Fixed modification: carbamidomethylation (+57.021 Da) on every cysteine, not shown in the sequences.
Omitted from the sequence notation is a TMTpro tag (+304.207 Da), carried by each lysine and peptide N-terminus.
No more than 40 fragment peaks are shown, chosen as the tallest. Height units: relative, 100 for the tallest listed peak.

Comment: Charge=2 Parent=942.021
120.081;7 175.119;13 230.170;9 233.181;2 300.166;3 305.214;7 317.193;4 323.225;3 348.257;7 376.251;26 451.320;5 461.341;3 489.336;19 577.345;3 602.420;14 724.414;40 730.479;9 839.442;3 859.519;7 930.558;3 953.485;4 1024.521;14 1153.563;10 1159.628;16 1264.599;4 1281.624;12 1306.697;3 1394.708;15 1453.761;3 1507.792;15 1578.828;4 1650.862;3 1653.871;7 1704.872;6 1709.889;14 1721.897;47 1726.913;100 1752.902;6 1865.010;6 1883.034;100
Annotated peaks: y1 +R = 175.119; y3 +AA = 317.193; y5 +FI = 577.345; y6 +F = 724.414; y7 +D = 839.442; y8 +N = 953.485; y9 +A = 1024.521; y10 +E = 1153.563; y11 +Q = 1281.624; y12 +L = 1394.708; y13 +L = 1507.792; b1 +A = 376.251; b2 +L = 489.336; b3 +L = 602.420; b4 +Q = 730.479; b5 +E = 859.519; b6 +A = 930.558; b8 +ND = 1159.628; b9 +F = 1306.697; b10 +F = 1453.761; y3-NH3 = 300.166; y11-NH3 = 1264.599; a1 = 348.257; a2 = 461.341; prec = 1883.034; imm F = 120.081; intact tag = 305.214
Suggested sequence: ALLQEANDFFIAAR - 99%
Calculated mass: 1882.0273 Da; Explained intensity: 63%; Bond coverage: 12 of 13; Measured neutral mass: 1882.027 Da

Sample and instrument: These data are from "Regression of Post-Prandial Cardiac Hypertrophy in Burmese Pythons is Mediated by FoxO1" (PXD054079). organism=Python bivittatus. Recorded for this sample: material: heart ventricle tissue; mixed: pooled feeding timepoints (TMT multiplex). The peptides come from proteins digested with trypsin. Instrument = Q Exactive HF-X. Fragment m/z values are singly charged equivalents where a charge could be assigned, and as recorded otherwise.